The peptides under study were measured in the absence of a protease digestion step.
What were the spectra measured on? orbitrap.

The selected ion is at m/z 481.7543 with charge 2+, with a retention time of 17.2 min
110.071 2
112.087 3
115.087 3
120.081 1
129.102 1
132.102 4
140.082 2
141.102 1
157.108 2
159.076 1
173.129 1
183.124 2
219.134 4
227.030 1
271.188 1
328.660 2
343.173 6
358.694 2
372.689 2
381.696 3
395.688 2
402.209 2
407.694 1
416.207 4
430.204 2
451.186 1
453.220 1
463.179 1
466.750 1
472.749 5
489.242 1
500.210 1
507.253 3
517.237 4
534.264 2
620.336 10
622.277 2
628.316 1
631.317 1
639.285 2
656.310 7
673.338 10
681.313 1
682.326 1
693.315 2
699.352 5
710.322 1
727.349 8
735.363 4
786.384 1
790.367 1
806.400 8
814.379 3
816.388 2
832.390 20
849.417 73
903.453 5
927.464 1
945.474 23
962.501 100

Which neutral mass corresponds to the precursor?
The calculation (m/z − 1.00728) × 2 returns 961.494 Da.

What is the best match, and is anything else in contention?
RADSSRASL
Match confidence: high

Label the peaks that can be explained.
y_1 (132.102) | y_2 (219.134) | y_6 (620.336) | y_7 (735.363) | y_8 (806.400) | b_3 (343.173) | b_4 (430.204) | b_5 (517.237) | b_6 (673.338) | b_7^2 (372.689) | b_8^2 (416.207) | b_5-17 (500.210) | b_6-17 (656.310) | b_6-17^2 (328.660) | b_7-17 (727.349) | b_8-17 (814.379) | b_8-17^2 (407.694) | a_4 (402.209) | a_5 (489.242) | parent-18^2 (472.749) | parent (962.501) | imm. R-17 (112.087)